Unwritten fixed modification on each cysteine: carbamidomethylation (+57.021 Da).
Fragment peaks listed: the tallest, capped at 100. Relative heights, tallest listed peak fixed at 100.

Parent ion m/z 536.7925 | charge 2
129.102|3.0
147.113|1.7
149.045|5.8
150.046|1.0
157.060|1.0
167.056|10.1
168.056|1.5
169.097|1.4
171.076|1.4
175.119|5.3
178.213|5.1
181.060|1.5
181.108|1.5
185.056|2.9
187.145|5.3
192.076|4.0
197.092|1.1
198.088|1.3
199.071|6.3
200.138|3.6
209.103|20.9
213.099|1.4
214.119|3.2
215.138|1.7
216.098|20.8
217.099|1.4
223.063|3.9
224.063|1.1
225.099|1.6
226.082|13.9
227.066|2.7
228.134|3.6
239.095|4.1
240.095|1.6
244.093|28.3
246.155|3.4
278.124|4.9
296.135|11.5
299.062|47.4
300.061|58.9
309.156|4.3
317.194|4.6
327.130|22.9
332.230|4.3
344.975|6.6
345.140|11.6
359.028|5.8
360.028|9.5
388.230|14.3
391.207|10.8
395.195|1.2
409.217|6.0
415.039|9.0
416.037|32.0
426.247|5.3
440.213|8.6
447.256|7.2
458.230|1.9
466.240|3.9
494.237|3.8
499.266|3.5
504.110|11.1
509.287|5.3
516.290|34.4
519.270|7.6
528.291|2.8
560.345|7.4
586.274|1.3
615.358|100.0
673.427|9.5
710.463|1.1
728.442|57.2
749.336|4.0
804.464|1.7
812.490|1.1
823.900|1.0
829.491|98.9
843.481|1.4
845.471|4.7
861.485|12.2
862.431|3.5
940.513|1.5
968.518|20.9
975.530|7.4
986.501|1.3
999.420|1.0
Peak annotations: 175.119 y1+, 246.155 y2+, 317.194 y3+, 388.230 y4+, 516.290 y5+, 615.358 y6+, 728.442 y7+, 829.491 y8+, 244.093 b2+, 345.140 b3+, 458.230 b4+, 499.266 y5-NH3+, 226.082 b2-H2O+, 227.066 b2-NH3+, 327.130 b3-H2O+, 440.213 b4-H2O+, 216.098 a2+, 187.145 TI-CO internal, 200.138 VQ-CO internal, 214.119 AAA internal, 215.138 TI internal, 228.134 VQ internal, 217.099 a2+ iso1
Candidates:
#1 NETIVQAAAR: firm
Formula: C44H77N15O16; Calculated monoisotopic mass: 1071.5673 Da; Precursor mass error: +3.0 ppm; Cleavages seen: 8 of 9; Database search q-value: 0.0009

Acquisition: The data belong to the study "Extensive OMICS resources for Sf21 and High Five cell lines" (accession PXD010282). The study covers Spodoptera frugiperda and Trichoplusia ni. Conditions of this sample: strain: High Five; material: cells; extract: tryptic peptides, high pH reversed-phase prefractionated; method: MaxQuant Andromeda peak list, HCD FTMS. Proteolysis: trypsin. The peak lists were processed by MaxQuant, which moves fragments of known charge to their 1+ m/z.